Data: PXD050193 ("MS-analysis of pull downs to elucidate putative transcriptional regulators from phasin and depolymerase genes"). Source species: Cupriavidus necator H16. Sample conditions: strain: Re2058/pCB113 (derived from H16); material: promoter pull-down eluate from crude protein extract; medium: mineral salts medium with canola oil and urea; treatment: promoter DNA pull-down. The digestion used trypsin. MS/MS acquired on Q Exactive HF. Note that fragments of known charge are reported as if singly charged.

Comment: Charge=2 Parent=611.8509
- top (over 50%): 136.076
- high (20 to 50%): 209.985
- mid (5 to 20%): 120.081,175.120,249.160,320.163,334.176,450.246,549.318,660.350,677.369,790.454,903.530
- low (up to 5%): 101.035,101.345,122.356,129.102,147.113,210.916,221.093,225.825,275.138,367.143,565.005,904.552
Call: VGYLLQVGAFR (firm, 99%)
Modified residues: none; Error: +0.2 ppm; Backbone bonds with an ion: 6 of 10; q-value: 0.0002; From protein: Cell division protein ftsN (H16_A0160, Q0KFA9); Organism: Cupriavidus necator
Fragment matches: 120.081 -> F immonium | 129.102 -> a2 | 136.076 -> Y immonium | 175.120 -> y1 | 221.093 -> internal-GY | 320.163 -> b3 | 334.176 -> internal-GYL | 450.246 -> y4 | 549.318 -> y5 | 660.350 -> y6-NH3 | 677.369 -> y6 | 790.454 -> y7 | 903.530 -> y8